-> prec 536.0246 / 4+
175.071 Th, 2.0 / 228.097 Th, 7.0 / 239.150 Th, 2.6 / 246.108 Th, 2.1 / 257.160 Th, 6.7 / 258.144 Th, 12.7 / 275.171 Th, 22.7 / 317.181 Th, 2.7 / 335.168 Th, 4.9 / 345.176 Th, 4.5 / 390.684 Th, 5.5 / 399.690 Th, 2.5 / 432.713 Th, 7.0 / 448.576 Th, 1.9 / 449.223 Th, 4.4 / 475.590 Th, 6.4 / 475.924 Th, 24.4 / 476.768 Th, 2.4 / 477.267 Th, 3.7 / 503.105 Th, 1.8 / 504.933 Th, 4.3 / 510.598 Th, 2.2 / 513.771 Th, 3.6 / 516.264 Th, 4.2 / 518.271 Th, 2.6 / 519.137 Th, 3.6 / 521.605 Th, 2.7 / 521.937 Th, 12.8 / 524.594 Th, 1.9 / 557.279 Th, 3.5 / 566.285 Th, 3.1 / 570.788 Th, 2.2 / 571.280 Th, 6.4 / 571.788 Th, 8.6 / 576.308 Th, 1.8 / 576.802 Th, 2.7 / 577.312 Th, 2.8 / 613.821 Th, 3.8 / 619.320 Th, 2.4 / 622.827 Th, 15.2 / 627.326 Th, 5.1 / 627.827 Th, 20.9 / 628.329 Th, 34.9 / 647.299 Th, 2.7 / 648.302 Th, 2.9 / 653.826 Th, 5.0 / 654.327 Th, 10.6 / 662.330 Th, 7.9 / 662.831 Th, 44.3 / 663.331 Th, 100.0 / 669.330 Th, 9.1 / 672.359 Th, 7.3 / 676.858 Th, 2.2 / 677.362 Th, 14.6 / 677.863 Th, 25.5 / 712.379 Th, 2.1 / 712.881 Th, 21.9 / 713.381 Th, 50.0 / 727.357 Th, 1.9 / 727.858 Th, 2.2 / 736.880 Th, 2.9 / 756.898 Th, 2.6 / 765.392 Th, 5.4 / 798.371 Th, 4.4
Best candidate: RVSIDKDN(+0.98)TTIVEGAGEHAK
Match confidence: 55%
Other candidates: none found
Ions assigned:
| m/z | ion |
|---|---|
| 239.15 | b(2)-NH3 |
| 335.17 | y(7)++ |
| 390.68 | y(8)-H2O++ |
| 399.69 | y(8)++ |
| 448.58 | b(12)+++ |
| 449.22 | y(9)++ |
| 510.60 | b(14)+++ |
| 557.28 | b(10)-H2O++ |
| 566.29 | b(10)++ |
| 613.82 | b(11)-H2O++ |
| 622.83 | b(11)++ |
| 662.33 | y(19)+++ |
| 669.33 | y(7) |
| 672.36 | b(12)++ |
| 736.88 | b(13)++ |
| 765.39 | b(14)++ |
| 798.37 | y(8) |

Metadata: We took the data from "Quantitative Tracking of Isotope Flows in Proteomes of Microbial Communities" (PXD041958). The sample: organism: acid mine drainage microbial community; material: biofilm; time: time point 0; setting: laboratory bioreactor, 40 °C, aerobic. Digested with trypsin. Instrument = LTQ Orbitrap Velos; fragmentation = CID.